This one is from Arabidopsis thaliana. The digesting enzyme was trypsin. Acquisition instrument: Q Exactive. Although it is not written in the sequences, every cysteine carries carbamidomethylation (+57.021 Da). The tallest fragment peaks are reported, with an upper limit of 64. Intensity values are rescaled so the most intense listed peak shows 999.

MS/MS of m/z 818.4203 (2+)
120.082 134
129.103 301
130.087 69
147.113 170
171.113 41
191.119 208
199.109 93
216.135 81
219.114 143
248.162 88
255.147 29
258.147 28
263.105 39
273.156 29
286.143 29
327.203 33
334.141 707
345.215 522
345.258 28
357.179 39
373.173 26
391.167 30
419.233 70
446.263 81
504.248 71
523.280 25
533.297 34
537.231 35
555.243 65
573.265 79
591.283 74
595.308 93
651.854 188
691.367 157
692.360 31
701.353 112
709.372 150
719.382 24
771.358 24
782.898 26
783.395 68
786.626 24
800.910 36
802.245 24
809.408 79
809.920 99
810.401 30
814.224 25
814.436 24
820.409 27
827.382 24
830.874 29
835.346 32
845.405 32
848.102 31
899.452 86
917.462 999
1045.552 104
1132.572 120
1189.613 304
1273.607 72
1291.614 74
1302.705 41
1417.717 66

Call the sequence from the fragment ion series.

The neutral mass of the precursor (m/z 818.4203, 2+) is 1634.826 Da.

Stepping through the y ions from the C-terminus, beginning from water plus a proton (19.018):
y1 147.113: +128.095 = K
y2 248.162: +101.049 = T
y3 345.215: +97.053 = P
y4 446.263: +101.048 = T
y5 533.297: +87.034 = S
y7 691.367: +158.070 = tentatively A + S, or G + T, order unknown
y8 820.409: +129.042 = E
y9 917.462: +97.053 = P
y10 1045.552: +128.090 = K
y11 1132.572: +87.020 = S
y12 1189.613: +57.041 = G
y13 1302.705: +113.092 = L/I
y14 1417.717: +115.012 = D
End of the y ladder to MH+: 218.12 = tentatively A + F, order unknown

Starting from a proton (1.007), the b series reads from the N-terminus:
b2 219.114: +218.107 = tentatively A + F, order unknown
b3 334.141: +115.027 = D
b5 504.248: +170.107 = tentatively A + V, or G + L/I, order unknown
b6 591.283: +87.035 = S
b7 719.382: +128.099 = K
b(n) 1291.614: +572.232 = an unread stretch
The whole peptide (MH+ - H2O) lies 326.21 above the last b ion, matching an unread stretch

So far the sequence reads <218.107>DLGSKPE<158.070>STPTK, with masses in place of the unread parts. Any L could be I.

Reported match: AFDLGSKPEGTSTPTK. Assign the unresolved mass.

The gap of 218.107 is AF, calculated 218.106.
The gap of 158.070 is GT, calculated 158.069.
Whole peptide: calculated 1634.815 Da, measured 1634.826.

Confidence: firm
Fragment ions: y1 = 147.113, y2 = 248.162, y3 = 345.215, y4 = 446.263, y5 = 533.297, y7 = 691.367, y8 = 820.409, y9 = 917.462, y10 = 1045.552, y10²⁺ = 523.280, y11 = 1132.572, y12 = 1189.613, y12²⁺ = 595.308, y13 = 1302.705, y13²⁺ = 651.854, y14 = 1417.717, y14²⁺ = 709.372, y15²⁺ = 782.898, b2 = 219.114, b3 = 334.141, b5 = 504.248, b6 = 591.283, b7 = 719.382, b13 = 1291.614, y1-H2O = 129.103, y1-NH3 = 130.087, y3-H2O = 327.203, y9-H2O = 899.452, b6-H2O = 573.265, b7-H2O = 701.353, b13-H2O = 1273.607, a2 = 191.119, prec-H2O²⁺ = 809.408, prec-NH3²⁺ = 809.920, int(LG) = 171.113, int(TP) = 199.109, int(SK) = 216.135, int(GSK-H2O) = 255.147, int(LGS) = 258.147, int(FD) = 263.105, int(GSK) = 273.156, int(DLG) = 286.143, int(DLGS) = 373.173, imm F = 120.082